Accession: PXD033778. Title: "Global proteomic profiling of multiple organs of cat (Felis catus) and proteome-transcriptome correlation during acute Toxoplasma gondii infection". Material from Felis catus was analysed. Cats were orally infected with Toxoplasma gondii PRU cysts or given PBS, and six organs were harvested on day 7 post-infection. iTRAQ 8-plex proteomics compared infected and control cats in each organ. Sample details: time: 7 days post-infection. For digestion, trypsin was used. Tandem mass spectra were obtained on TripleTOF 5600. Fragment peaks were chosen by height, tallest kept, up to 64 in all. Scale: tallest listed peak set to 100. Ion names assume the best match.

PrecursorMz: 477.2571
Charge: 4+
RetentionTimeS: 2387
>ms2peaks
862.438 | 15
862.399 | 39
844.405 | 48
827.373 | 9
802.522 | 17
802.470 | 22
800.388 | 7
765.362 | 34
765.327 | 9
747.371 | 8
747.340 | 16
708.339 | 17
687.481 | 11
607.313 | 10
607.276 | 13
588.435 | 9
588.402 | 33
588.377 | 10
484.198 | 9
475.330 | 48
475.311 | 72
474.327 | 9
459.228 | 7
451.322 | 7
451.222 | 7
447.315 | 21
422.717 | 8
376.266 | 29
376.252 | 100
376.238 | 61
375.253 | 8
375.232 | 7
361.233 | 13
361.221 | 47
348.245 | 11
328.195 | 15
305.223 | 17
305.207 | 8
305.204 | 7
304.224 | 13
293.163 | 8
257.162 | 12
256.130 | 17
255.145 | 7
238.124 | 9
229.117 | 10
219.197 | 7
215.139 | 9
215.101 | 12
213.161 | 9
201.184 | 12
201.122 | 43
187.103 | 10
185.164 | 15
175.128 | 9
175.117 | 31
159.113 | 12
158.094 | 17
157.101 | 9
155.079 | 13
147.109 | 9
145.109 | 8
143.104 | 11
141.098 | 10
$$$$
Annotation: {"175.117": "y1", "361.221": "y3", "607.276": "y5", "708.339": "y6", "765.362": "y7", "862.399": "y8", "376.252": "b1", "475.311": "b2", "588.402": "b3", "687.481": "b4", "158.094": "y1-NH3", "257.162": "y2-NH3", "459.228": "y4-NH3", "747.340": "y7-H2O", "844.405": "y8-H2O", "447.315": "a2", "185.164": "int(VL-CO)", "201.122": "int(DL-CO)", "213.161": "int(VL)", "215.101": "int(VD)", "229.117": "int(DL)", "256.130": "int(PGT)"}
Proposed peptide: (itraq8)-AVLVDLEPGTMDSVR
Match confidence: 99%
Mods: an iTRAQ 8-plex tag on the N-terminus | Molecular formula: C75[13C]7H140N21[15N]O27S | Neutral mass: 1904.999 Da | Stretches of unproven order: D5-E7, M11-D12, S13-V14